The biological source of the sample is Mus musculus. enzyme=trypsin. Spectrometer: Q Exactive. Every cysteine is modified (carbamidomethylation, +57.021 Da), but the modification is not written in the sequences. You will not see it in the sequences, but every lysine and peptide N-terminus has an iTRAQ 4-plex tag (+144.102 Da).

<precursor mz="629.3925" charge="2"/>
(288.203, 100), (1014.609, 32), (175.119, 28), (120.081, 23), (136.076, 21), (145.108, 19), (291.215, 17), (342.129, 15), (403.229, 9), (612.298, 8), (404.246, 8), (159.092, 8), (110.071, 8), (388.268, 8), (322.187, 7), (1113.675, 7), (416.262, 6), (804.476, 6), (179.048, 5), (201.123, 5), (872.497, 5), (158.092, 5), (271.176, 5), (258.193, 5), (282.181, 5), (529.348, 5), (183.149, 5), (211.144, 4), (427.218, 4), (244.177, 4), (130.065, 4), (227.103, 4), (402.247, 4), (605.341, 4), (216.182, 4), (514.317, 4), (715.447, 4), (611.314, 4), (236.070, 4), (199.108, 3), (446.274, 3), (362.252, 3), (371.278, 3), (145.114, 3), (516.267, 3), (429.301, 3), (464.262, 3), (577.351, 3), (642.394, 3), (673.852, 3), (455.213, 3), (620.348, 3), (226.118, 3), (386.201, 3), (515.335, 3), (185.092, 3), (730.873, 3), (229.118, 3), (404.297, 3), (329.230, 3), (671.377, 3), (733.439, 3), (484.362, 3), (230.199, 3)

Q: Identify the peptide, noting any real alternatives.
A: {"VPLALFALNR": 0.99}

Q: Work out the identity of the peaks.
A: y1 = 175.12, y3 = 402.25, y5 = 620.35, y6 = 733.44, y7 = 804.48, y9 = 1014.61, b1 = 244.18, y1-NH3 = 158.09, a1 = 216.18, PLA internal = 282.18, F immonium = 120.08, tag ion = 145.11

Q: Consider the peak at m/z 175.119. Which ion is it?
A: The signal at m/z 175.119 corresponds to y1, namely the last residue (R), charge 1+.

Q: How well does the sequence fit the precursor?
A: The theoretical value, m/z 629.3936, yields a relative error of -1.8 ppm.